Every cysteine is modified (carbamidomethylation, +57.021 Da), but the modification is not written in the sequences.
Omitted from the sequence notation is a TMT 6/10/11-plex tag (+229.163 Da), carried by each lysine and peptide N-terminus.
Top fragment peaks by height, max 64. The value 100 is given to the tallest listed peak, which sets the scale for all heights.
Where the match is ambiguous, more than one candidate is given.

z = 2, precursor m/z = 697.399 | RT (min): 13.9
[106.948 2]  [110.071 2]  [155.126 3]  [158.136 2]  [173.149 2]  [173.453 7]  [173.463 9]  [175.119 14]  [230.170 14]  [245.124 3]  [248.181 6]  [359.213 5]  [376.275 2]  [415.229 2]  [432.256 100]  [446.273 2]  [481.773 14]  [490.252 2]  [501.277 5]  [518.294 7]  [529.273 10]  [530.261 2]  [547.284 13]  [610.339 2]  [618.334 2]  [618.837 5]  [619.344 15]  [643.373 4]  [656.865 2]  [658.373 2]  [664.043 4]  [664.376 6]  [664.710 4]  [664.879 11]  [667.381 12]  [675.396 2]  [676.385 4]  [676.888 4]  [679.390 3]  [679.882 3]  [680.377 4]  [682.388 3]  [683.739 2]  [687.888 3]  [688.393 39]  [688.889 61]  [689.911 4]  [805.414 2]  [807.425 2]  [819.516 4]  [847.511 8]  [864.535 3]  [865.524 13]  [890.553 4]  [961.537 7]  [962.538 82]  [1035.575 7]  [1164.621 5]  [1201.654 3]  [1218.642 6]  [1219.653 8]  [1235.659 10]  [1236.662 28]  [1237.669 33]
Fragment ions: 175.119 y1; 230.170 whole tag; 245.124 y2-NH3; 359.213 b1; 415.229 y4-NH3; 432.256 y4; 481.773 b4++; 490.252 b2; 501.277 b5-H2O++; 518.294 y7++; 529.273 y5-H2O; 530.261 y5-NH3; 547.284 y5; 610.339 b7++; 688.393 p-H2O++; 688.889 p-NH3++; 819.516 a3; 847.511 b3; 962.538 b4; 1035.575 y7; 1201.654 b7-H2O
Putative peptide: EMKN[Deamidated]GLSR (0.95)
PTMs: deamidation on N4 | Formula: C53[13C]8H106N14[15N]2O18S | Theoretical neutral mass: 1392.7801 Da | Bond coverage: 5 of 7 | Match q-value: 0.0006 | From protein: Hexokinase-1 (HK1, P19367) | Measured neutral mass: 1392.783 Da

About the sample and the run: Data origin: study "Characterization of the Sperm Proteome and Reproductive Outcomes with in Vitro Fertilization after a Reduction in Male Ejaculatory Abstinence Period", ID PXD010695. The sample was sourced from Homo sapiens. Digested with trypsin. Instrument: Orbitrap Fusion, HCD.